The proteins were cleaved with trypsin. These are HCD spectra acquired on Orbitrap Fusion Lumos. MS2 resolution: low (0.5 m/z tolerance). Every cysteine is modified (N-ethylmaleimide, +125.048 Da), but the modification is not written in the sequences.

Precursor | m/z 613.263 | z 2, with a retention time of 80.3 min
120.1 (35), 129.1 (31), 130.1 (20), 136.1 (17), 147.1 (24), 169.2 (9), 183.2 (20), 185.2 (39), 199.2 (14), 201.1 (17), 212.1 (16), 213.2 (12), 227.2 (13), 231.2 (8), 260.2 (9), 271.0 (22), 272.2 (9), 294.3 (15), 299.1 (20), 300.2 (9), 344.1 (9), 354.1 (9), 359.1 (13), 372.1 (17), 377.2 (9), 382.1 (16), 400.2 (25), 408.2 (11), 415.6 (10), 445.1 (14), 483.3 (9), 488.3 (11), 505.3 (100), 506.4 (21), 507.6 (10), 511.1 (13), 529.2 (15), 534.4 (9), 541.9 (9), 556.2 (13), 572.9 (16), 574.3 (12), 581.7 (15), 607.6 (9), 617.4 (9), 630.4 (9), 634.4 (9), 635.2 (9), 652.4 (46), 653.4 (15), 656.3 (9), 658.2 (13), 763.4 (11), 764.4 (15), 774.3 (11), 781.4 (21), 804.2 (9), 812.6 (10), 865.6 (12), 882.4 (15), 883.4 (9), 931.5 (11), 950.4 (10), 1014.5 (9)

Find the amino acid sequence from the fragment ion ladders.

Neutral precursor mass: 1224.511 Da, from m/z 613.263 at charge 2+.

The y-ion series, read from the C-terminus, with a start of 19.018 (water plus a proton):
y1 147.1: +128.1 = K/Q
y2 294.3: +147.2 = F
y3 408.2: +113.9 = N
y4 505.3: +97.1 = P
y5 652.4: +147.1 = F
y6 781.4: +129.0 = E
y7 882.4: +101.0 = T
Last y ion to whole peptide (MH+): 343.1 = a gap, perhaps C(+125.05) + D

b series, read from the N-terminus, beginning at a proton (1.007):
b2 344.1: +343.1 = a gap, perhaps C(+125.05) + D
b3 445.1: +101.0 = T
b4 574.3: +129.2 = E

Reading, N- to C-terminus: <343.1>TEFPNF(K/Q) (unresolved stretches are given as masses).

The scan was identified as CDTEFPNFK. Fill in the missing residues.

The gap of 343.1 is C(nem)D, calculated 343.084.
Whole peptide: calculated 1224.512 Da, measured 1224.511.

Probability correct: 0.99
Identified fragments:
* 147.1 = y1
* 294.3 = y2
* 408.2 = y3
* 505.3 = y4
* 652.4 = y5
* 781.4 = y6
* 882.4 = y7
* 344.1 = b2
* 445.1 = b3
* 574.3 = b4
* 129.1 = y1-H2O
* 488.3 = y4-NH3
* 763.4 = y6-H2O
* 764.4 = y6-NH3
* 556.2 = b4-H2O
* 201.1 = a1
* 120.1 = imm F
* 506.4 = y4 iso1
* 653.4 = y5 iso1
* 883.4 = y7 iso1